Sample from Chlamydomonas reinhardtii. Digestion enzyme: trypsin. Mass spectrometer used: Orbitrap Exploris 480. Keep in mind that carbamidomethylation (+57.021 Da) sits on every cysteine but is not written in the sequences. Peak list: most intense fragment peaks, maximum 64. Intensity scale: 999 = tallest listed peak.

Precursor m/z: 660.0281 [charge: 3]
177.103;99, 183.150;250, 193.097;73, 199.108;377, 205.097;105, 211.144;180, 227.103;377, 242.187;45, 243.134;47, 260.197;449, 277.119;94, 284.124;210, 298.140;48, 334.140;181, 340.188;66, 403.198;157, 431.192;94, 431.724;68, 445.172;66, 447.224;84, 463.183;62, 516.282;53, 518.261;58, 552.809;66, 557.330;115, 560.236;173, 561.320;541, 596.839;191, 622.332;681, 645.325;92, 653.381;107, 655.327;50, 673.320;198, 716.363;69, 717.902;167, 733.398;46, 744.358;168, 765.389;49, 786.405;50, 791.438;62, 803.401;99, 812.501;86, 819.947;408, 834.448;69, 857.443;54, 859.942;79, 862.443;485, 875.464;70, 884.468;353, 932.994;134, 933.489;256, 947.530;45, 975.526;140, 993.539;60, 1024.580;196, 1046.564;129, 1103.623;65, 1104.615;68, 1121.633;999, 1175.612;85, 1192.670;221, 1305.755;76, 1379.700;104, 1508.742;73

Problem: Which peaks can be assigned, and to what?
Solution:
- y2, 260.197
- y5, 557.330
- y7, 812.501
- y9, 1024.580
- y10, 1121.633
- y10^2+, 561.320
- y11, 1192.670
- y11^2+, 596.839
- y12, 1305.755
- y12^2+, 653.381
- y13^2+, 717.902
- y14^2+, 791.438
- y15^2+, 819.947
- y16^2+, 884.468
- y17^2+, 932.994
- y17^3+, 622.332
- b2, 211.144
- b3, 340.188
- b6, 673.320
- b7, 786.405
- b8, 857.443
- b16^2+, 859.942
- y2-H2O, 242.187
- y10-H2O, 1103.623
- y10-NH3, 1104.615
- y10-NH3^2+, 552.809
- y16-H2O^2+, 875.464
- a2, 183.150
- a6, 645.325
- internal-GF-CO, 177.103
- internal-PE-CO, 199.108
- internal-GF, 205.097
- internal-PE, 227.103
- internal-EL, 243.134
- internal-FE, 277.119
- internal-PEG, 284.124
- internal-PAE, 298.140
- internal-EGF, 334.140
- internal-PEGF, 431.192
- internal-GFEL, 447.224
- internal-EGFE, 463.183
- internal-PEGFE, 560.236
- y17^2+ M+1, 933.489

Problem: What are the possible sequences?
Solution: LPEGFELAPPDRVPAEIK
Assignment confidence: 0.99